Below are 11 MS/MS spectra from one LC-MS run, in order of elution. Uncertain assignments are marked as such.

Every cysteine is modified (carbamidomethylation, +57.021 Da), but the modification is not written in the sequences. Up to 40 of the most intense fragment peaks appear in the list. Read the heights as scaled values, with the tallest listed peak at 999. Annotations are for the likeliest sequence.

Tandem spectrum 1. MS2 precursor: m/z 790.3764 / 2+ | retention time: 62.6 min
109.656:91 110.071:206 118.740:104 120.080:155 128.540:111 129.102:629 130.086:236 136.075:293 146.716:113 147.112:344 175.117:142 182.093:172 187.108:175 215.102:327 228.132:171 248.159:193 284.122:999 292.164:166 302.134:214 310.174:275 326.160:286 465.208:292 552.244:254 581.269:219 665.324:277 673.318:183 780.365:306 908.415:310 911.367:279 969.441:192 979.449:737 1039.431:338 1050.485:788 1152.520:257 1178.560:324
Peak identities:
- y1, 147.11
- y2, 248.16
- y4, 465.21
- y5, 552.24
- y6, 665.32
- y7, 780.37
- y8, 908.42
- y9, 979.45
- y10, 1050.49
- y11, 1178.56
- b2, 215.10
- b3, 302.13
- y1-H2O, 129.10
- y1-NH3, 130.09
- y11-NH3^2, 581.27
- b3-H2O, 284.12
- a2, 187.11
- internal-VQ, 228.13
Proposed peptides:
1. VDSVQAAQDLSGCTK with an M+1 precursor | confident
Intensity explained: 67%; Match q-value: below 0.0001

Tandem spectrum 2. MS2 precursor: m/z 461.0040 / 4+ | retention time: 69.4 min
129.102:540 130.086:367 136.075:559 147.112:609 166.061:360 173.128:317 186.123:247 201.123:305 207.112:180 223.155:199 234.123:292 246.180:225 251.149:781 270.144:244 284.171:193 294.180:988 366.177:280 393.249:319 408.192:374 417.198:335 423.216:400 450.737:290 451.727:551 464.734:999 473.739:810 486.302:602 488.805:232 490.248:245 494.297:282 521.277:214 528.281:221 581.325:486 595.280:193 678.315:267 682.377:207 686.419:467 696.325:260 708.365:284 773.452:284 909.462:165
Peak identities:
- y1, 147.11
- y2, 294.18
- y3, 393.25
- y4, 494.30
- y5, 581.33
- y6, 682.38
- b2, 251.15
- b3, 366.18
- b6, 708.37
- b7^2, 423.22
- b8^2, 473.74
- y1-H2O, 129.10
- y1-NH3, 130.09
- b8-H2O^2, 464.73
- b9-H2O^2, 521.28
- a2, 223.16
- internal-VT-CO, 173.13
- internal-VT, 201.12
Proposed peptides:
1. IHDLTQHTIVTSTVFK with an M+1 precursor | confident
Intensity explained: 55%; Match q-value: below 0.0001

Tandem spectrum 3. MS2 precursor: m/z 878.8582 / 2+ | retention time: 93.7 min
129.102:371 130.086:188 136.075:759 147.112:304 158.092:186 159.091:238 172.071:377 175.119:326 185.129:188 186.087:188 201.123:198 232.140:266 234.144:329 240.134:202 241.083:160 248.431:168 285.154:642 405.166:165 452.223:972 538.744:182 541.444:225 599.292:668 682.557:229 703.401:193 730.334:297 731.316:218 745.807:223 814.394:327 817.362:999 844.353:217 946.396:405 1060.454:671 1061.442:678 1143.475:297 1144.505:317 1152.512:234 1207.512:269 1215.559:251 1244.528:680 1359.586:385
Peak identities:
- y1, 175.12
- y2, 232.14
- y4, 452.22
- y5, 599.29
- y6, 730.33
- y7, 817.36
- y8, 946.40
- y9, 1060.45
- b3, 186.09
- y11-CH4SO, 1244.53
- a3, 158.09
- imm. Y, 136.08
Proposed peptides:
1. GGAFDTM[Oxidation]NESMFGYGR with an M+1 precursor | fairly confident
Intensity explained: 45%; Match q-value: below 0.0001

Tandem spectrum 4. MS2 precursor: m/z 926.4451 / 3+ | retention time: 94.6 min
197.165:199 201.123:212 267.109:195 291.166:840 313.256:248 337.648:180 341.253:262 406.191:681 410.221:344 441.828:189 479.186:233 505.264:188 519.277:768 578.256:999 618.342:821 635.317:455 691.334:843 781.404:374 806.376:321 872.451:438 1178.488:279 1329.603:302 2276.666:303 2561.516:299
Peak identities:
- y3, 291.17
- y4, 406.19
- y5, 519.28
- y6, 618.34
- y7, 781.40
- y12, 1329.60
- b3, 341.25
- b7^2, 410.22
- a3, 313.26
- internal-EH, 267.11
- internal-PDEH, 479.19
- internal-PDEHV, 578.26
- internal-PDEHVI, 691.33
Proposed peptides:
1. KVLPDEHVIDQGDDGDNFYVIDSGK with an M+2 precursor | fairly confident
Intensity explained: 69%; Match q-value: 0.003

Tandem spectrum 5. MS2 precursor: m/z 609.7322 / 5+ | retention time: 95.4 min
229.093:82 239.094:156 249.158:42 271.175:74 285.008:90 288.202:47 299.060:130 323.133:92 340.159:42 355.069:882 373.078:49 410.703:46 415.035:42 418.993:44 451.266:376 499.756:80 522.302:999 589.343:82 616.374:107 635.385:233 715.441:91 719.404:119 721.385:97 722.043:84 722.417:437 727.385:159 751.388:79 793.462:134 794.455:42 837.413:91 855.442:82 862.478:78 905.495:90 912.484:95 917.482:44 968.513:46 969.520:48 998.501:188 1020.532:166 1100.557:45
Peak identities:
- y2, 288.20
- y3, 451.27
- y4, 522.30
- y5, 635.39
- y6, 722.42
- y7, 793.46
- b2, 229.09
- b9, 968.51
- b20^3, 727.39
- y2-NH3, 271.18
- b3-NH3, 340.16
- b8-H2O, 837.41
- b9 isotope, 969.52
Proposed peptides:
1. NNKPVNTSILTPHVHLLGEDAASIAYIR with an M+1 precursor | fairly confident
Intensity explained: 47%; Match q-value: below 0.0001

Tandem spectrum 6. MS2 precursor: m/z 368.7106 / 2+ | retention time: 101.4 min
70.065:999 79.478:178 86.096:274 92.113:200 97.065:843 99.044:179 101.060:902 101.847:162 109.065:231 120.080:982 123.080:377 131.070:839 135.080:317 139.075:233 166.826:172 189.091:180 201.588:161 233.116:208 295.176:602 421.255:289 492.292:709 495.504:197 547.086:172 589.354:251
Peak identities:
- y3, 421.26
- y4, 492.29
- imm. F, 120.08
Proposed peptides:
1. GSVAFVR with an M+1 precursor | tentative

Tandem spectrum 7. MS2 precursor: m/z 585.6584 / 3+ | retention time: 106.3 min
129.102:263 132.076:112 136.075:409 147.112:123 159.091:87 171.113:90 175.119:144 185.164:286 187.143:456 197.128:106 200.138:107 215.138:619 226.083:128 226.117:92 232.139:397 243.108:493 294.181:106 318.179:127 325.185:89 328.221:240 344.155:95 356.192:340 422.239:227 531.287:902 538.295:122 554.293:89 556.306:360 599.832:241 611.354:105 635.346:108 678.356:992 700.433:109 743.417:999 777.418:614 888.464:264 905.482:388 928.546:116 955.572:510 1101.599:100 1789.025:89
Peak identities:
- y1, 175.12
- y2, 232.14
- y5, 531.29
- y6, 678.36
- y7, 777.42
- y8, 905.48
- y10, 1101.60
- y11^2, 599.83
- b2, 243.11
- b3, 356.19
- b5, 556.31
- y3-NH3, 344.16
- y8-NH3, 888.46
- b2-NH3, 226.08
- b5-H2O, 538.30
- b6-H2O, 635.35
- internal-GI, 171.11
- internal-PV, 197.13
- internal-PPV, 294.18
- internal-FGI, 318.18
- internal-PVQ, 325.19
- internal-PPVQ, 422.24
Proposed peptides:
1. NQLVTPPVQVFGIEGR with an M+1 precursor | confident
Intensity explained: 57%; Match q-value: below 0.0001

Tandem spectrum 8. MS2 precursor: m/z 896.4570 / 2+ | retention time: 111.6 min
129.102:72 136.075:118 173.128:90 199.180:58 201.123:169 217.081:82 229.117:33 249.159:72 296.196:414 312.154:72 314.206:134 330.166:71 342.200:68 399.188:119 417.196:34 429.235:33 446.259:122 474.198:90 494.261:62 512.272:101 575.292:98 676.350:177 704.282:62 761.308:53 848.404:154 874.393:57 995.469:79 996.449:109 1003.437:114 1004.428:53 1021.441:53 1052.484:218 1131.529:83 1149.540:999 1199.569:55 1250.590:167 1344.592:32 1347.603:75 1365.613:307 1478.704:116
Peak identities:
- y4, 446.26
- y6, 676.35
- y8, 848.40
- y9, 995.47
- y10, 1052.48
- y11, 1149.54
- y12, 1250.59
- y13, 1365.61
- y14, 1478.70
- b2, 201.12
- b3, 314.21
- y1-H2O, 129.10
- y4-NH3, 429.24
- y11-H2O, 1131.53
- y13-H2O, 1347.60
- b3-H2O, 296.20
- a2, 173.13
- internal-N[Deamidated]T, 217.08
- internal-IN[Deamidated], 229.12
- internal-IN[Deamidated]T-H2O, 312.15
- internal-IN[Deamidated]T, 330.17
- internal-IIN[Deamidated], 342.20
- internal-PGFGD, 474.20
Proposed peptides:
1. LSIIN[Deamidated]TPGFGDTEGLEK | fairly confident
Precursor error: +3.1 ppm; Intensity explained: 75%

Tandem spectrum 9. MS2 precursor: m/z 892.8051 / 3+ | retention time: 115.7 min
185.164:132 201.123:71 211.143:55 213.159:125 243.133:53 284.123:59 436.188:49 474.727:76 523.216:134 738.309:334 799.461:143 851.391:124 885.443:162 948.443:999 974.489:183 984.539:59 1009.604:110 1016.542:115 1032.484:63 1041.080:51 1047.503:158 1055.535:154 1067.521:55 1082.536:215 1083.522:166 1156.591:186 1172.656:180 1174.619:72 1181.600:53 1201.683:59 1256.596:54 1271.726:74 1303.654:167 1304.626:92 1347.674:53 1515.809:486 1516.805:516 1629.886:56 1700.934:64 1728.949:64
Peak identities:
- y3, 436.19
- y4, 523.22
- y6, 738.31
- y7, 851.39
- y8, 948.44
- y8^2, 474.73
- y9, 1047.50
- b2, 213.16
- b7, 799.46
- b9, 1009.60
- b10, 1172.66
- b11, 1271.73
- b13, 1515.81
- a2, 185.16
- internal-SI, 201.12
- internal-PI, 211.14
- internal-LE, 243.13
- b13 isotope, 1516.81
Proposed peptides:
1. VLESITRPIYVEDIVPISQSCEK with an M+1 precursor | confident
Intensity explained: 63%; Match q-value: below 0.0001

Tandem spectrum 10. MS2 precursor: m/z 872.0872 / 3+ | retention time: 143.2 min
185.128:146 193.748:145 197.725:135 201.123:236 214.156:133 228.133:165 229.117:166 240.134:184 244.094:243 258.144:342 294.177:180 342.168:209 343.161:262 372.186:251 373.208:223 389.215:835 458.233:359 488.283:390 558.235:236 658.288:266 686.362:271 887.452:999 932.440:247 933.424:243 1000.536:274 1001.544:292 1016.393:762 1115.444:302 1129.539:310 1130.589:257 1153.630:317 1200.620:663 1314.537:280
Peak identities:
- y3, 389.22
- y4, 488.28
- y5^2, 294.18
- y8, 887.45
- y9, 1000.54
- y11, 1200.62
- b2, 229.12
- b3, 343.16
- b5, 658.29
- b8, 1016.39
- b9, 1115.44
- b11, 1314.54
- y2-NH3, 258.14
- y3-NH3, 372.19
- a2, 201.12
- internal-QV, 228.13
- internal-DQ, 244.09
- y9 isotope, 1001.54
Proposed peptides:
1. LDNWEDDQVQAVAELGNEVVNQK with an M+1 precursor | confident
Intensity explained: 67%; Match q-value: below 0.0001

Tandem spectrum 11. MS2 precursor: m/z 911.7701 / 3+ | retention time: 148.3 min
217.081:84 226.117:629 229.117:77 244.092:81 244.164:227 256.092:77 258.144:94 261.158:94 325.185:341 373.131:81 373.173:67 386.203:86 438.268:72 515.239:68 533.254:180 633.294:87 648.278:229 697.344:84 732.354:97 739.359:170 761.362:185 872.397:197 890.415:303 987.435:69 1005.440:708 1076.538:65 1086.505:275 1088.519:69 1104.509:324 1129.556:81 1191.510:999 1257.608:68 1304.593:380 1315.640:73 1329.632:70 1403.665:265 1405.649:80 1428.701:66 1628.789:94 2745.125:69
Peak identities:
- y4, 533.25
- y5, 648.28
- y6, 761.36
- y9, 1191.51
- y10, 1304.59
- y11, 1403.67
- y13, 1628.79
- b2, 261.16
- b5, 633.29
- b6, 732.35
- b8, 890.42
- b9, 1005.44
- b10, 1104.51
- b12, 1329.63
- b13, 1428.70
- y2-H2O, 258.14
- y3-H2O, 386.20
- y4-H2O, 515.24
- y7-H2O, 872.40
- b9-H2O, 987.44
- b10-H2O, 1086.51
- internal-TD, 217.08
- internal-PQ, 226.12
- internal-LD, 229.12
- internal-DQ, 244.09
- internal-VPQ, 325.19
- internal-EDQ, 373.13
- internal-VGTD, 373.17
- internal-PQVI, 438.27
Proposed peptides:
1. FLEDQVGTDVPQVIWDELDEQEK with an M+1 precursor | confident
Intensity explained: 86%; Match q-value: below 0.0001

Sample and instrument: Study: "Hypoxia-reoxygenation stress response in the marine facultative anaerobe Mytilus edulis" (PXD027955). Sample species: Mytilus edulis. Sample details: material: digestive gland mitochondria; extract: phosphoprotein enrichment; treatment: normoxic control. The protease used was trypsin. The instrument in this experiment was Q Exactive.